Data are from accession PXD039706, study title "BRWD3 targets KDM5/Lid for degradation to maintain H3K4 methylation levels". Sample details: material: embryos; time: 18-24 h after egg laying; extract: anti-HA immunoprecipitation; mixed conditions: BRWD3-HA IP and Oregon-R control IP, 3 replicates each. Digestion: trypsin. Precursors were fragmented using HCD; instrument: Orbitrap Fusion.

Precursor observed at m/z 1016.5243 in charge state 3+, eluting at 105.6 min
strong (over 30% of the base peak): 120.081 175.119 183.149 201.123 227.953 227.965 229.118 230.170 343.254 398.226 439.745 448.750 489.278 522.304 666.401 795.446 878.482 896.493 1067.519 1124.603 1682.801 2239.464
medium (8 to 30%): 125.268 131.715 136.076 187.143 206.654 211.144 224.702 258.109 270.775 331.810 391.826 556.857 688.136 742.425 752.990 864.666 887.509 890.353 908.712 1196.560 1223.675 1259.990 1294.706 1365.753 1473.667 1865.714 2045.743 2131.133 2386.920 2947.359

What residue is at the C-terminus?
R, arginine.

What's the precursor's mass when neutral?
The expression (m/z − 1.00728) × 3 evaluates to 3046.551 Da.

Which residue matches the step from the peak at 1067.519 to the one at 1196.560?
gap=129.041; residue=glutamate (E); residue mass=129.043

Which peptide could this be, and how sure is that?
[+229.1629]-LPPEETVEVAAPIFEEGMEVEVFTR
Probability correct: 99%

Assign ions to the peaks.
y1 175.12; y4 522.30; y9 1067.52; y10 1196.56; y14 1682.80; b1 343.25; b4 666.40; b5 795.45; b6 896.49; b8 1124.60; b9 1223.68; b10 1294.71; b11 1365.75; b6-H2O 878.48; immonium F 120.08; cleaved tag 230.17

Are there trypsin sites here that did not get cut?
The peptide contains none.

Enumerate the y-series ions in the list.
y1, y4, y9, y10 and y14.

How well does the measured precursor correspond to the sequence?
m/z (calc) = 1016.5210; error = +3.2 ppm.

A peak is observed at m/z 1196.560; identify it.
m/z 1196.560 is due to y10, that is, the last 10 residues (EGMEVEVFTR), charge 1+.